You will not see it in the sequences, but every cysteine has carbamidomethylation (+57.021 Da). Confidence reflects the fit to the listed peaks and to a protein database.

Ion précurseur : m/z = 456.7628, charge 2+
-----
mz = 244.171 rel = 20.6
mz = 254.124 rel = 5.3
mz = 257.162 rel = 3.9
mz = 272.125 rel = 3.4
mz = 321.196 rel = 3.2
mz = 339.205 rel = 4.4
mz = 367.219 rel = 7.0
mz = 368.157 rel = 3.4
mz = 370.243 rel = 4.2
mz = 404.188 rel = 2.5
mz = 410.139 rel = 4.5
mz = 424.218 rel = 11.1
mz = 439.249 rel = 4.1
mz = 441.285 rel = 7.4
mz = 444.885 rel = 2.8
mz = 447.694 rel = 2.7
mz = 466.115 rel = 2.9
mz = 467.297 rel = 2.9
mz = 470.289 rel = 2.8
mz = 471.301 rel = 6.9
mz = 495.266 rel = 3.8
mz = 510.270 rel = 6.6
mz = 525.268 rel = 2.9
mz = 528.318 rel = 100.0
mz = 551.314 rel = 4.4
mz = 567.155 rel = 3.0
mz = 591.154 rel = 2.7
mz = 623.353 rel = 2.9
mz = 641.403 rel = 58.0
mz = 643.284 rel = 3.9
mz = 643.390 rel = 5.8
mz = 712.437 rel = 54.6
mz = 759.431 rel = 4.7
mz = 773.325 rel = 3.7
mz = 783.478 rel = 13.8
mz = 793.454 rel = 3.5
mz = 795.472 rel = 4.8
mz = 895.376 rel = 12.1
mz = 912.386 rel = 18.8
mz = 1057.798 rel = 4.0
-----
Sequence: EAALGAGVPK 99%
Mods: none; Formula: C40H69N11O13; Calculated monoisotopic mass: 911.5076 Da; Explained intensity: 65%; Backbone bonds with an ion: 6 of 9; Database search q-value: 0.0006; Neutral mass: 911.511 Da; Residues the ladder does not order: A6-V8, P9-K10
Ion assignments:
mz,ion
244.171,y2
272.125,b3
424.218,b5-H2O
471.301,y5
495.266,b6-H2O
528.318,y6
641.403,y7
712.437,y8
783.478,y9

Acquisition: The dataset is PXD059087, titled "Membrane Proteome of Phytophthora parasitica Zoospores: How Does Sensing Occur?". Sample origin: Phytophthora nicotianae. Sample details: material: zoospore flagella membrane fraction; time: zoospore stage; medium: V8 liquid medium, then 2% water agar for 7 days, zoospores released in water; extract: membrane-enriched (Mem-PER), SDS-PAGE gel band in-gel tryptic digest. The proteins had been digested by trypsin. The instrument in this experiment was timsTOF Pro.